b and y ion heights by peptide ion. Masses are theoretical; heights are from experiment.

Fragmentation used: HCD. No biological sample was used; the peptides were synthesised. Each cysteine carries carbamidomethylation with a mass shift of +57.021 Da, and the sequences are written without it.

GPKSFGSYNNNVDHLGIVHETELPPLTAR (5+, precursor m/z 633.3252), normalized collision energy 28
155.081 2 b2
175.119 2 y1
246.156 1 y2
279.174 1 y5^2+
283.176 1 b3
327.700 10 y6^2+
347.204 4 y3
370.208 1 b4
460.288 4 y4
517.277 1 b5
557.341 16 y5
574.298 1 b6
600.960 1 b17^3+
632.338 1 y11^2+
633.343 100 y17^3+
654.393 6 y6
661.330 3 b7
679.669 1 b19^3+
704.380 1 y19^3+
722.684 2 b20^3+
742.394 1 y20^3+
756.366 1 b21^3+
767.477 1 y7
780.408 2 y21^3+
799.380 8 b22^3+
815.884 1 b15^2+
824.394 1 b8
837.075 2 b23^3+
869.426 1 b24^3+
900.937 1 b17^2+
938.437 1 b9
949.510 1 y17^2+
950.471 2 b18^2+
997.568 1 y9

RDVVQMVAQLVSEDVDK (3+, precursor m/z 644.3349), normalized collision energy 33
147.113 27 y1
235.640 2 b4^2+
262.140 20 y2
299.669 27 b5^2+
361.208 12 y3
365.189 30 b6^2+
371.204 7 b3
414.723 49 b7^2+
450.242 28 b8^2+
470.272 20 b4
476.235 13 y4
514.271 8 b9^2+
516.764 3 y9^2+
570.813 17 b10^2+
598.331 83 b5
601.817 4 y11^2+
605.278 15 y5
692.310 80 y6
728.385 5 b13^2+
729.371 100 b6
791.378 80 y7
828.440 46 b7
899.477 28 b8
904.462 46 y8
1027.535 40 b9
1032.521 19 y9
1103.558 26 y10
1140.619 7 b10

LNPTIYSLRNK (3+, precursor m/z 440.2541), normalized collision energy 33
147.113 61 y1
228.134 57 b2
261.156 11 y2
390.722 15 y6^2+
447.264 22 y7^2+
497.788 30 y8^2+
546.314 100 y9^2+
603.336 31 y10^2+
617.373 34 y5
780.436 70 y6
893.520 50 y7
994.568 25 y8

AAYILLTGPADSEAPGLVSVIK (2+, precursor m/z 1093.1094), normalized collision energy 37
143.081 3 b2
147.113 8 y1
260.197 11 y2
306.145 100 b3
359.265 4 y3
419.229 58 b4
446.297 24 y4
532.313 18 b5
545.366 9 y5
645.397 2 b6
658.450 2 y6
691.880 1 y14^2+
715.471 2 y7
746.445 1 b7
812.524 44 y8
883.561 11 y9
1012.604 2 y10
1099.636 5 y11
1214.663 3 y12
1285.700 1 y13
1382.753 7 y14
1439.774 9 y15
1540.822 5 y16
1653.906 1 y17

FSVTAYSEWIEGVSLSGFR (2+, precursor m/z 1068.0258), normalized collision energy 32
175.119 15 y1
235.108 19 b2
322.187 2 y2
334.176 3 b3
379.209 16 y3
435.224 14 b4
466.241 30 y4
506.261 12 b5
579.325 11 y5
666.357 78 y6
669.324 3 b6
765.425 12 y7
822.447 85 y8
885.399 3 b8
951.489 100 y9
1064.573 62 y10
1071.478 3 b9
1250.653 71 y11
1379.695 28 y12
1466.727 60 y13
1629.791 20 y14
1700.828 6 y15